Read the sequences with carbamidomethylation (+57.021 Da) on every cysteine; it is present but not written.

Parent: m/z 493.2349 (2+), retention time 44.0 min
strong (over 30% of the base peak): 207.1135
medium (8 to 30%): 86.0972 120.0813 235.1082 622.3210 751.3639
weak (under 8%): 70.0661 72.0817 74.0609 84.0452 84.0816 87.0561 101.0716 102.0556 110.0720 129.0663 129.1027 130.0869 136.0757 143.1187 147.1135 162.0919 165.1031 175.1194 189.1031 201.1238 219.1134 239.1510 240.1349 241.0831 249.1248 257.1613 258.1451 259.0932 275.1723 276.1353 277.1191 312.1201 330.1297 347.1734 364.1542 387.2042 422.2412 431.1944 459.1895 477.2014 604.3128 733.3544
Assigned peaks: a2 at 207.1135; imm. F at 120.0813; y6 at 751.3639; b2 at 235.1082; y5 at 622.3210; y2-NH3 at 258.1451; y1-H2O at 129.1027; y2 at 275.1723; y3 at 422.2412; y1 at 147.1135; internal FQ at 276.1353; y6-H2O at 733.3544; y2-H2O at 257.1613; imm. K-NH3 at 84.0816; imm. Q at 101.0716; imm. E at 102.0556; imm. E-H2O at 84.0452; internal EEA at 330.1297; internal FE-CO at 249.1248; internal EE at 259.0932; internal EEA-H2O at 312.1201; y1-NH3 at 130.0869; internal FE at 277.1191; y5-H2O at 604.3128; internal AFQ at 347.1734; internal EE-H2O at 241.0831; internal FEEA at 477.2014; internal AF at 219.1134; b3 at 364.1542
Rank 1: SFEEAFQK
Assignment confidence: 99%
Mods: none
Precursor mass error: -0.0 ppm
Matched intensity: 83%
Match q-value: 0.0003
Organism: Homo sapiens
Precursor neutral mass: 984.455 Da
Residues the ladder does not order: S1-F2, E4-A5

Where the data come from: The sample is from Homo sapiens. Sample details: time: 7 h; method: label-free. Proteolysis was carried out with trypsin. Frag. method: HCD.